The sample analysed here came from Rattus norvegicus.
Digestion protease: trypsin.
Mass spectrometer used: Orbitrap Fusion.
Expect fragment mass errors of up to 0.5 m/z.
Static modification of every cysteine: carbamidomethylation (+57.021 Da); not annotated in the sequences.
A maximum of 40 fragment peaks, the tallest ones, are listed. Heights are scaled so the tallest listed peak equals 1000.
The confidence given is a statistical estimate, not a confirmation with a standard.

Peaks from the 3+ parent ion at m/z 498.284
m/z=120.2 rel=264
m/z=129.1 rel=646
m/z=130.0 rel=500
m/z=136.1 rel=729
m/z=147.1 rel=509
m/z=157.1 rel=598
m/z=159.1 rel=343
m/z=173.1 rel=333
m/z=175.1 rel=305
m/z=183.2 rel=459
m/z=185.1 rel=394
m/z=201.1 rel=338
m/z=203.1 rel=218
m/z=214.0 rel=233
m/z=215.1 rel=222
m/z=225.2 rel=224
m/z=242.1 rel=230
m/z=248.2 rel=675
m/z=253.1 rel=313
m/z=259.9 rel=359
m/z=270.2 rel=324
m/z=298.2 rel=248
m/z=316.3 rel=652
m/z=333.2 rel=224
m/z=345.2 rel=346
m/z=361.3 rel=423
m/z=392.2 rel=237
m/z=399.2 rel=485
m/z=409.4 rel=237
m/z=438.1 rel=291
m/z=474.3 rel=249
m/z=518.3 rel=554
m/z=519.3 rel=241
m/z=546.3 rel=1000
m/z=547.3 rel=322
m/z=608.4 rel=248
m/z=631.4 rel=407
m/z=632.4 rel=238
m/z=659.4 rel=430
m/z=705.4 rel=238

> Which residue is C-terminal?
K, lysine.

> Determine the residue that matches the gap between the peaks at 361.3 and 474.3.
Gap of 113.0 observed, consistent with residue mass 113.1 for leucine or isoleucine (L/I).

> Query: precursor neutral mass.
Using (m/z − 1.00728) × 3, the mass is 1491.830 Da.

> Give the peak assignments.
- immonium F, 120.2
- y1-H2O, 129.1
- y1, 147.1
- y2, 248.2
- b2, 270.2
- y3, 361.3
- b3, 399.2
- y4, 474.3
- b4, 546.3
- b4 M+1, 547.3
- b5, 659.4
- y7, 705.4

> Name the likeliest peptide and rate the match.
LREFLEGSSLITK
How sure: almost certain, 99%

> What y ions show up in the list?
y1, y2, y3, y4 and y7.